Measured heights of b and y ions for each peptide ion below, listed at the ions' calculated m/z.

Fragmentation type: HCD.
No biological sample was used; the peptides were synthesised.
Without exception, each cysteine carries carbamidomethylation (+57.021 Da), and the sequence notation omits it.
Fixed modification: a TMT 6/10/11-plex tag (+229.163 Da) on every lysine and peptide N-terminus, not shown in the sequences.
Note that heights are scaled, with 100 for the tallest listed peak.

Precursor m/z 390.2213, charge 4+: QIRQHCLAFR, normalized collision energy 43
productMz = 120.081, abundance = 24, label = imm F
productMz = 175.119, abundance = 100, label = y1
productMz = 314.211, abundance = 29, label = b3++
productMz = 322.187, abundance = 11, label = y2
productMz = 358.229, abundance = 18, label = b1
productMz = 378.240, abundance = 10, label = b4++
productMz = 393.224, abundance = 31, label = y3
productMz = 446.769, abundance = 13, label = b5++
productMz = 471.313, abundance = 7, label = b2
productMz = 506.309, abundance = 12, label = y4
productMz = 627.414, abundance = 2, label = b3
productMz = 666.339, abundance = 3, label = y5
productMz = 755.473, abundance = 4, label = b4

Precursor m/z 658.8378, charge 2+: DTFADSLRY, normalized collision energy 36
productMz = 182.081, abundance = 5, label = y1
productMz = 338.182, abundance = 5, label = y2
productMz = 345.197, abundance = 35, label = b1
productMz = 446.245, abundance = 19, label = b2
productMz = 451.266, abundance = 5, label = y3
productMz = 538.298, abundance = 100, label = y4
productMz = 568.301, abundance = 30, label = b8++
productMz = 593.313, abundance = 32, label = b3
productMz = 653.325, abundance = 5, label = y5
productMz = 664.350, abundance = 24, label = b4
productMz = 724.362, abundance = 5, label = y6
productMz = 779.377, abundance = 100, label = b5
productMz = 866.409, abundance = 41, label = b6
productMz = 871.431, abundance = 8, label = y7
productMz = 972.479, abundance = 32, label = y8
productMz = 979.493, abundance = 11, label = b7

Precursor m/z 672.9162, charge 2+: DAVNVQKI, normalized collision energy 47
productMz = 345.197, abundance = 100, label = b1
productMz = 416.234, abundance = 78, label = b2
productMz = 489.360, abundance = 17, label = y2
productMz = 515.303, abundance = 39, label = b3
productMz = 617.418, abundance = 11, label = y3
productMz = 629.346, abundance = 61, label = b4
productMz = 716.487, abundance = 5, label = y4
productMz = 728.414, abundance = 14, label = b5
productMz = 830.530, abundance = 4, label = y5
productMz = 856.473, abundance = 7, label = b6
productMz = 1000.635, abundance = 1, label = y7

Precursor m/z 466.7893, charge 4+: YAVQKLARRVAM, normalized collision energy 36
productMz = 150.058, abundance = 26, label = y1
productMz = 221.095, abundance = 9, label = y2
productMz = 393.234, abundance = 26, label = b1
productMz = 463.631, abundance = 4, label = b8+++
productMz = 464.271, abundance = 100, label = b2
productMz = 476.265, abundance = 4, label = y4
productMz = 491.308, abundance = 13, label = y11+++
productMz = 515.664, abundance = 13, label = b9+++
productMz = 524.831, abundance = 48, label = b5++
productMz = 563.339, abundance = 48, label = b3
productMz = 581.373, abundance = 9, label = b6++
productMz = 736.458, abundance = 9, label = y11++